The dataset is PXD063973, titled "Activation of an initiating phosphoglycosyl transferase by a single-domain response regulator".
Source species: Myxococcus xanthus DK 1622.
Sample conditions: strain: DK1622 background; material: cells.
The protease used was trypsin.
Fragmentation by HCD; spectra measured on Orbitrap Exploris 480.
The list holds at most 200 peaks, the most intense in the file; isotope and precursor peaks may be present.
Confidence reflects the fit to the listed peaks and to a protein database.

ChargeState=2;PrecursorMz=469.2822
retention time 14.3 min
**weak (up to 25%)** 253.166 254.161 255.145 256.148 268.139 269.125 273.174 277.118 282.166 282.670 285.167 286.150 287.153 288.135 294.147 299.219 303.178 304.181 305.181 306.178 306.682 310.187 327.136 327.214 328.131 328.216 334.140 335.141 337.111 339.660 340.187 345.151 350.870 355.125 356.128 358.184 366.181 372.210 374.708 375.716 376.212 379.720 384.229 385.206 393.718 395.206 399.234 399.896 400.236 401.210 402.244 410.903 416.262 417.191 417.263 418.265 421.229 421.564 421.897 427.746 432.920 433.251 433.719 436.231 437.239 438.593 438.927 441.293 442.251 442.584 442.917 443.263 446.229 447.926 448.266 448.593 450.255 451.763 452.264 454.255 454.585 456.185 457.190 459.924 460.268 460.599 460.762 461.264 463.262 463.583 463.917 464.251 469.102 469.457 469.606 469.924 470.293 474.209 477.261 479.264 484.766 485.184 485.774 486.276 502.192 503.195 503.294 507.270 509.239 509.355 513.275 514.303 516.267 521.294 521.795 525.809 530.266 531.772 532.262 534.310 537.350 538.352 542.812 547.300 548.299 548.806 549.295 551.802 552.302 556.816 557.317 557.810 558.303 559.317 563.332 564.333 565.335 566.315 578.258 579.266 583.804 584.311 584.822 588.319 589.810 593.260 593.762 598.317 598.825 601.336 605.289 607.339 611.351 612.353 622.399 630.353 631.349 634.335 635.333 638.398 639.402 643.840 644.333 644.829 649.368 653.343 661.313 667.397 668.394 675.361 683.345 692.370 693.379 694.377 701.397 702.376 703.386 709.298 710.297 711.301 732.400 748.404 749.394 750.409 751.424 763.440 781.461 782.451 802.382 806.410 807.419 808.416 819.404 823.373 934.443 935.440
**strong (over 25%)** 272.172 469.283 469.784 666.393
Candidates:
1. GIRPLEPR, 0.75
Precursor neutral mass: 936.550 Da
Assignments: 469.283 -> precursor(2+); 272.172 -> y2; 469.784 -> precursor(2+) iso1; 666.393 -> b6; 667.397 -> b6 iso1; 611.351 -> y5; 638.398 -> a6; 327.214 -> b3; 255.145 -> y2-NH3; 273.174 -> y2 iso1; 612.353 -> y5 iso1; 639.402 -> a6 iso1; 537.350 -> b5; 375.716 -> y6-NH3(2+); 306.178 -> y5(2+); 340.187 -> internal PLE; 509.355 -> a5; 299.219 -> a3; 328.216 -> b3 iso1; 310.187 -> b3-NH3; 668.394 -> b6 iso2; 763.440 -> b7; 254.161 -> y2-H2O; 649.368 -> b6-NH3; 306.682 -> y5(2+) iso1; 384.229 -> y6(2+); 437.239 -> internal PLEP; 538.352 -> b5 iso1; 256.148 -> y2-NH3 iso1; 401.210 -> y3; 514.303 -> y4